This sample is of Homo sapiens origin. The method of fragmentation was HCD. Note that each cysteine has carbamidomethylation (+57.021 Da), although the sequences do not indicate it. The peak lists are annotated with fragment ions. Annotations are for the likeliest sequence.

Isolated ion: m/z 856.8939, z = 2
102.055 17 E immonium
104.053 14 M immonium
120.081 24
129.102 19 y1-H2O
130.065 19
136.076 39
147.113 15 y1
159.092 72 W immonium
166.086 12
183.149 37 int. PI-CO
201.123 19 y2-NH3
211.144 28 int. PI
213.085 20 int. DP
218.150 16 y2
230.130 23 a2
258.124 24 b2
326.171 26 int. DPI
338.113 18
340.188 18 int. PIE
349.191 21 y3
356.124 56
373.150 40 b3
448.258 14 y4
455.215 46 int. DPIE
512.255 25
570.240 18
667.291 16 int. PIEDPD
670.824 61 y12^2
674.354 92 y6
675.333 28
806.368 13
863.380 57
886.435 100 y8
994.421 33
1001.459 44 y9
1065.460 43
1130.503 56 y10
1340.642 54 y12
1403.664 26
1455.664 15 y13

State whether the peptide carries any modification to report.
No, none.

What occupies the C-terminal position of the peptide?
That is lysine (K).

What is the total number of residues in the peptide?
Residue count: 15.

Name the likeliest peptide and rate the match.
WADPIEDPDPEVMAK
Confidence in the match: high

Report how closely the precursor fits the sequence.
The theoretical value, m/z 856.8954, yields a relative error of -1.8 ppm.

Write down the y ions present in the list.
y1, y2, y3, y4, y6, y8, y9, y10, y12 and y13.